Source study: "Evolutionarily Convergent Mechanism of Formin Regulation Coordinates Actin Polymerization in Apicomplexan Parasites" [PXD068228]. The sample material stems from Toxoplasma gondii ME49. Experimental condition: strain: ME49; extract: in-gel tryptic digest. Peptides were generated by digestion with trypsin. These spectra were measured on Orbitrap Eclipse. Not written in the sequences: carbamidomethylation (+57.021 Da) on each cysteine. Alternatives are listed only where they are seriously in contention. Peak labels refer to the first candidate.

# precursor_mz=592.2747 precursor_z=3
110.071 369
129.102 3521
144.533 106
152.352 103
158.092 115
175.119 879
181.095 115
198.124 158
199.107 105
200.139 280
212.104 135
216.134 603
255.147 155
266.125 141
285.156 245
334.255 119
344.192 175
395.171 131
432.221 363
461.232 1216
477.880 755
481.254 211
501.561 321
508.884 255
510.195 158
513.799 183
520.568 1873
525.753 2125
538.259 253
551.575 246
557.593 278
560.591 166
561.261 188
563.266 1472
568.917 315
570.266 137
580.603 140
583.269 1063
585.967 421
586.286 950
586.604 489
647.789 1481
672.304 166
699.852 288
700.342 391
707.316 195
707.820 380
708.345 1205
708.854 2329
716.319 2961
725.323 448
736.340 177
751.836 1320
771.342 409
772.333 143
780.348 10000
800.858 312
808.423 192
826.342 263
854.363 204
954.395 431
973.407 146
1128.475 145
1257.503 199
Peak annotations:
y1+ +R	175.119
y4+ +GAE	432.221
y5+ +E	561.261
y8++ +GRF	461.232
y9++ +E	525.753
y10++ +D	583.269
y11++ +E	647.789
y12++ +H	716.319
y13++ +A	751.836
y13+++	501.561
y14++ +G	780.348
y14+++	520.568
y15+++ +K	563.266
b2+ +SK	216.134
b4+ +GA	344.192
b5+ +H	481.254
b7+ +ED	725.323
b8+ +E	854.363
b12++	672.304
b14++ +GA	736.340
b15++ +E	800.858
y1-NH3+	158.092
y14-H2O++	771.342
b2-H2O+	198.124
b2-NH3+	199.107
b3-H2O+	255.147
b7-H2O+	707.316
precursor-NH3+++	586.604
int. GAH	266.125
int. GAHE	395.171
H immonium	110.071
Assignment: SKGAHEDEGRFEGAER [confident, 99%]
Modifications: none; Error: -0.4 ppm; Protein's organism: Toxoplasma gondii; Observed mass: 1773.802 Da